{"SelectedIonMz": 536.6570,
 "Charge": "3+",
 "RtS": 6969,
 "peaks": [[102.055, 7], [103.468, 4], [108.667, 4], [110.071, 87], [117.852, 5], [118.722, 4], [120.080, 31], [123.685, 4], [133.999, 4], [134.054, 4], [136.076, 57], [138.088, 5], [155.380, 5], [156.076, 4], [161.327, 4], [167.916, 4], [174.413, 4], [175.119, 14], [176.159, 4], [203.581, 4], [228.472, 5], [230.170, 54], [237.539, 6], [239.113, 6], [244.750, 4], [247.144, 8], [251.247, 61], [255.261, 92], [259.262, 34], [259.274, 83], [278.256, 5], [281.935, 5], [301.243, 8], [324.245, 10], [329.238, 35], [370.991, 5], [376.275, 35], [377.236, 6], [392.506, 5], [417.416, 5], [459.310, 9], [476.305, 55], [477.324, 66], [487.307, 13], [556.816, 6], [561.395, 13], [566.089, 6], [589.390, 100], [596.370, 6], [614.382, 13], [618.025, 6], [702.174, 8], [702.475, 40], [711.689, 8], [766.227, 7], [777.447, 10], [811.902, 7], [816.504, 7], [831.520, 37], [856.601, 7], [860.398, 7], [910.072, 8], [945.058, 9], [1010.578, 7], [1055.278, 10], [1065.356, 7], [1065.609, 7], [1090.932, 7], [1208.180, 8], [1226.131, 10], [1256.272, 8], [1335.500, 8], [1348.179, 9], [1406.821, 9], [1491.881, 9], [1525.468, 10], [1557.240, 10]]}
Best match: [TMT6plex]-VFLIEYHTK[TMT6plex]
ID confidence: 0.99
Theoretical neutral mass: 1606.9489 Da; Precursor error: +0.2 ppm; Explained intensity: 51%; Bond coverage: 8 of 8; Order taken from the database: none
Marked peaks: immonium E at 102.06; immonium H at 110.07; immonium F at 120.08; immonium Y at 136.08; intact tag at 230.17; internal-HT at 239.11; a1 at 301.24; b1 at 329.24; y1 at 376.28; y2-18 at 459.31; b2 at 476.31; y2 at 477.32; a3 at 561.40; b3 at 589.39; y3-18 at 596.37; y3 at 614.38; b4 at 702.48; y4 at 777.45; b5 at 831.52

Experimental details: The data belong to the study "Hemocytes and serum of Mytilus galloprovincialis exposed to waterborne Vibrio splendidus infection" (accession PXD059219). The biological material was derived from Mytilus galloprovincialis. enzyme=trypsin. Instrument of acquisition: LTQ Orbitrap Elite.